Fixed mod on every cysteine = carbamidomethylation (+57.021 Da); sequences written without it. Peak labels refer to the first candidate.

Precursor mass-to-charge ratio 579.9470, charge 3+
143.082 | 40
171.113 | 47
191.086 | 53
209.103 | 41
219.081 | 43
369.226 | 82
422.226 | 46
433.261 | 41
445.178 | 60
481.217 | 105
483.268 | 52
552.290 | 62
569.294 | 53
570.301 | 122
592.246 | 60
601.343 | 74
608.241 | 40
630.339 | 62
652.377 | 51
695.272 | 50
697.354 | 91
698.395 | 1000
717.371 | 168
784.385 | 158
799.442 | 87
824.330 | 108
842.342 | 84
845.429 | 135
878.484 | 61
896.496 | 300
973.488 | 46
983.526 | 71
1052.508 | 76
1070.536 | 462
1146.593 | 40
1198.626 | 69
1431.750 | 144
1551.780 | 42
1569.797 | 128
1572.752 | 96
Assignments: y6 at 601.343 | y7 +P at 698.395 | y8 +T at 799.442 | y9 +P at 896.496 | y10 +S at 983.526 | y11 +Y at 1146.593 | b5 at 592.246 | b7 +YS at 842.342 | y9-18 at 878.484 | y10-18(2+) at 483.268 | y15-18 at 1572.752 | b7-18 at 824.330 | SM-28 internal at 191.086 | SM internal at 219.081 | PSME internal at 445.178 | PSRPGG internal at 552.290 | PSMEY internal at 608.241 | PSMEYS internal at 695.272
Rank 1: FPSMEYSPTPSRPGGK (high, 90%)
Formula: C77H116N20O24S; Theoretical neutral mass: 1736.8192 Da; Error: -0.0 ppm; Intensity explained: 51%; Bonds covered: 6 of 15; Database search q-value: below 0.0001; Source protein: Uncharacterized protein (g.18179, A0A1B6FYU9); Position in protein: 264-279; Residues the ladder does not order: F1-E5, S11-K16

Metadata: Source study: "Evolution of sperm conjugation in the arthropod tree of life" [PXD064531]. Recorded for this sample: organism: Cuerna striata; material: spermatostyles (pooled from several males); extract: SDS-PAGE gel slice, in-gel tryptic digest; fraction: gel slice 4. Protease for the digest: trypsin. Instrument | Orbitrap Fusion Lumos.